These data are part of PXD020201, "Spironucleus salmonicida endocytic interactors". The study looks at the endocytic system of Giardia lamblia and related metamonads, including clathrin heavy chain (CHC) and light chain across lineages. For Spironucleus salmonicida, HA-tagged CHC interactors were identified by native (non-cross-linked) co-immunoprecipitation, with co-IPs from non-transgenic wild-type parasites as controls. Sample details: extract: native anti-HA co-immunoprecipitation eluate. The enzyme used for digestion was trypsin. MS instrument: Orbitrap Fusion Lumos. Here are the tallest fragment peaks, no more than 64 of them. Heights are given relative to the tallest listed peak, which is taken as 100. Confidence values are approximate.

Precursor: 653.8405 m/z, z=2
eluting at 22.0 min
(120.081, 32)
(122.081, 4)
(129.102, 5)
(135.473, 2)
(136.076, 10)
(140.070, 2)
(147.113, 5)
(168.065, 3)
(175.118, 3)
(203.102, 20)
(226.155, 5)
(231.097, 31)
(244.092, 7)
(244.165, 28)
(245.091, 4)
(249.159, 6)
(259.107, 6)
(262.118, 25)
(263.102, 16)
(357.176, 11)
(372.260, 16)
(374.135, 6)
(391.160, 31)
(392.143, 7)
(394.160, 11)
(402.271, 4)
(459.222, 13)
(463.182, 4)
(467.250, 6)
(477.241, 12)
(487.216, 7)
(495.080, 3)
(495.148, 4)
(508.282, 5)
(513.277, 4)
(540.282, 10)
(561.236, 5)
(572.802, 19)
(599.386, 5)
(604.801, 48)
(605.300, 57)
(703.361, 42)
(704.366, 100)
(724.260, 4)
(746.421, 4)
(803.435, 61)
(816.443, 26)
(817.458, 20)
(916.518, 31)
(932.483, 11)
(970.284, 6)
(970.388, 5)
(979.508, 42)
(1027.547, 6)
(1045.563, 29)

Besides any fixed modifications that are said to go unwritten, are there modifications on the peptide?
No, there is none to report.

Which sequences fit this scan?
  FNELVVQNTSR (prob. 99%)

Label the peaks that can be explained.
imm(F) 120.08 | y1 175.12 | int(NE) 244.09 | b2-NH3 245.09 | b2 262.12 | int(NEL) 357.18 | b3-NH3 374.14 | b3 391.16 | y4 477.24 | b4-NH3 487.22 | y5 605.30 | y6 704.37 | y7 803.44 | y8 916.52 | y9-H2O 1027.55 | y9 1045.56

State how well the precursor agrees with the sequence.
Theoretical m/z 653.8411; mass error -1.0 ppm.

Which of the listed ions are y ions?
y1, y4, y5, y6, y7, y8 and y9.

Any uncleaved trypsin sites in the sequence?
The peptide contains none.